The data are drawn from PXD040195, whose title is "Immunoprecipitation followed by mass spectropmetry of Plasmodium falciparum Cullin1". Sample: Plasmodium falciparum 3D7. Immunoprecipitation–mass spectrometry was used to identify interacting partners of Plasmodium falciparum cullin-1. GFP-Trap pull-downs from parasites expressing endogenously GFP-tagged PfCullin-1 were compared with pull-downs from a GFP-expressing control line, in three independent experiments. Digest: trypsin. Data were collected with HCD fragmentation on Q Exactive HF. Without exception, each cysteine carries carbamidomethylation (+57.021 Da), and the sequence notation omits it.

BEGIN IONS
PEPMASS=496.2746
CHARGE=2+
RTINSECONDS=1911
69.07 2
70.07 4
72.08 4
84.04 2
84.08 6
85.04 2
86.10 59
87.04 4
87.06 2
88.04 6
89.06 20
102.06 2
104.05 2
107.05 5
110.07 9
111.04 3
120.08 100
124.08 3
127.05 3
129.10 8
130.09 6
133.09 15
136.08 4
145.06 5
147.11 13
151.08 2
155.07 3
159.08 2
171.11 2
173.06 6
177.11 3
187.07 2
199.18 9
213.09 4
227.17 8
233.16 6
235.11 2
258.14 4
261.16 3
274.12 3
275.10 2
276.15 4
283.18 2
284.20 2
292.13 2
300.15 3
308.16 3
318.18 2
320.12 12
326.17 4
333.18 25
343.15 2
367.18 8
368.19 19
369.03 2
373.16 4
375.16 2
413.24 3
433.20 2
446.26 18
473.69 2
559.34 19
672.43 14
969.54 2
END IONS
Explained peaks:
- 120.08: imm. F
- 86.10: imm. L/I
- 333.18: y3
- 559.34: y5
- 446.26: y4
- 672.43: y6
- 147.11: y1
- 320.12: b3
- 199.18: LL-CO internal
- 129.10: y1-H2O
- 227.17: LL internal
- 84.08: imm. K-NH3
- 173.06: b2
- 233.16: FL-CO internal
- 88.04: a1
- 130.09: y1-NH3
- 145.06: a2
- 258.14: y2-H2O
- 276.15: y2
- 261.16: FL internal
- 300.15: IGE internal
- 413.24: LIGE internal
- 187.07: GE internal
- 292.13: a3
- 159.08: GE-CO internal
- 84.04: imm. E-H2O
- 433.20: b4
- 171.11: IG internal
- 102.06: imm. E
- 284.20: LIG internal
- 318.18: GFL internal
Candidate: DGFLLIGEK
Estimated probability: 0.99
Monoisotopic mass: 990.5386 Da
Mass error: -4.0 ppm
Matched intensity: 70%
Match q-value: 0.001
Organism: Plasmodium falciparum
Measured neutral mass: 990.535 Da
Specificity: one end was not made by the enzyme
Order not fixed by the main ion series: D1-G2